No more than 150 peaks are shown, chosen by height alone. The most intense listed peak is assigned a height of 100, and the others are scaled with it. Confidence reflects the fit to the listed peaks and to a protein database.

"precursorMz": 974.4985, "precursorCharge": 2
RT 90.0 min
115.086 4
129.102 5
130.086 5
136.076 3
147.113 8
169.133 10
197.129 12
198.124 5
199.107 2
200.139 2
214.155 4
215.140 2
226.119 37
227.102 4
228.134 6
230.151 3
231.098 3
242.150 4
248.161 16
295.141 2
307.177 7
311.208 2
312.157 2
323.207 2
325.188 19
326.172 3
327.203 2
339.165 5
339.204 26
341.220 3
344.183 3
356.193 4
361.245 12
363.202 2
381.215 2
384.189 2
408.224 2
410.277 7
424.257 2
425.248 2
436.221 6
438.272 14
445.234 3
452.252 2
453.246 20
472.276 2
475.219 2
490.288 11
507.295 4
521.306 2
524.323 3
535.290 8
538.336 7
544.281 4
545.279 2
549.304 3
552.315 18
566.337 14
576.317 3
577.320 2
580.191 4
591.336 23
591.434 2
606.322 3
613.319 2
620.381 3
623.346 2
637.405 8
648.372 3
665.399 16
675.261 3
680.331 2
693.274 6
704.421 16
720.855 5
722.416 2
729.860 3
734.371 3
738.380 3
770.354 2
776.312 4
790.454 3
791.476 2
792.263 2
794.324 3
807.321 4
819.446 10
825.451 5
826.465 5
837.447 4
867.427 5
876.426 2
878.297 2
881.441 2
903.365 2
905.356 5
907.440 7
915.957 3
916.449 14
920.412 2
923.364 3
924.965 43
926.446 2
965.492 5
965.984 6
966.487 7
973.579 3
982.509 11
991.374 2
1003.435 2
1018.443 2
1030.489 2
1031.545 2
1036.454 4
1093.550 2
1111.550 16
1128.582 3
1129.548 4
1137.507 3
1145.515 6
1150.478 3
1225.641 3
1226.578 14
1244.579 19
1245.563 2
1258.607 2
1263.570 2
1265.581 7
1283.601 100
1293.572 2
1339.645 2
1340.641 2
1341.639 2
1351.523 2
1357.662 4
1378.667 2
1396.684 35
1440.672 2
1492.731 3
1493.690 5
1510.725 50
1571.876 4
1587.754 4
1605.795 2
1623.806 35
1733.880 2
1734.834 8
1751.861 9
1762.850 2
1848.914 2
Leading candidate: VPQLNIGDEYDITELTK, probability 99%
PTMs: none; Calculated monoisotopic mass: 1946.9837 Da; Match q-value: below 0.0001; Organism: Toxoplasma gondii; Residues the ladder does not order: none
Ion assignments: 1283.601 [y11] | 1510.725 [y13] | 924.965 [y16^2] | 226.119 [PQ internal] | 1396.684 [y12] | 1623.806 [y14] | 339.204 [PQL internal] | 591.336 [y5] | 453.246 [PQLN internal] | 1244.579 [b11] | 325.188 [b3] | 552.315 [b5] | 665.399 [b6] | 248.161 [y2] | 704.421 [y6] | 1111.550 [y9] | 916.449 [y16-NH3^2] | 438.272 [b4] | 1226.578 [y10] | 197.129 [b2] | 361.245 [y3] | 982.509 [y8] | 490.288 [y4] | 169.133 [a2] | 819.446 [y7] | 1751.861 [y15] | 637.405 [a6] | 1734.834 [y15-NH3] | 535.290 [b5-NH3] | 147.113 [y1] | 410.277 [a4] | 307.177 [b3-H2O] | 1265.581 [y11-H2O] | 228.134 [LN internal] | 129.102 [y1-H2O] | 1493.690 [y13-NH3] | 965.492 [prec-H2O^2] | 198.124 [PQ-CO internal] | 130.086 [y1-NH3] | 867.427 [y15-H2O^2] | 214.155 [QL-CO internal] | 837.447 [b8] | 1129.548 [b10] | 356.193 [QLN internal] | 1587.754 [b14] | 242.150 [QL internal] | 1357.662 [b12] | 230.151 [y2-H2O] | 326.172 [ITE-H2O internal] | 648.372 [b6-NH3] | 344.183 [ITE internal] | 231.098 [TE internal] | 524.323 [a5] | 136.076 [immonium Y] | 341.220 [LNI internal] | 915.957 [y16-H2O^2] | 1378.667 [y12-H2O] | 1093.550 [y9-H2O] | 472.276 [y4-H2O] | 200.139 [LN-CO internal] | 1340.641 [b12-NH3] | 1341.639 [b12-NH3 13C] | 215.140 [IT internal] | 1605.795 [y14-H2O] | 1339.645 [b12-H2O] | 722.416 [b7] | 1848.914 [y16]

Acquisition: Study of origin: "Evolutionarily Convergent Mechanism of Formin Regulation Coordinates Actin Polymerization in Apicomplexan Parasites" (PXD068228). Sample organism: Toxoplasma gondii ME49. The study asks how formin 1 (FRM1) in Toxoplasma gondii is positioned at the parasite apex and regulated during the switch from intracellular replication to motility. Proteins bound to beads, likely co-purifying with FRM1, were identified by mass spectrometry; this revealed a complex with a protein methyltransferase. Sample details: strain: ME49; extract: in-gel tryptic digest. Protein digestion was performed with trypsin. Acquisition was done on Orbitrap Eclipse.